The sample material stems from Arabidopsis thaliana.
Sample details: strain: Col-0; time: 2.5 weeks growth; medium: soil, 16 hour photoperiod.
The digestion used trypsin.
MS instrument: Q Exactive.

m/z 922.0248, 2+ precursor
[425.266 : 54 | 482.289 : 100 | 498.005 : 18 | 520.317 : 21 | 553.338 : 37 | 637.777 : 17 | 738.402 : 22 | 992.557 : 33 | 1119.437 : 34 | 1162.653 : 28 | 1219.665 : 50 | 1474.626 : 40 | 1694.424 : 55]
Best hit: (+27.99)-VAILGAAGGIGQSLSLLM(+15.99)K (low)
Marked peaks:
  520.317 y(4)
  992.557 y(9)
  1162.653 y(11)
  1219.665 y(12)
  482.289 b(5)
  553.338 b(6)
  738.402 b(9)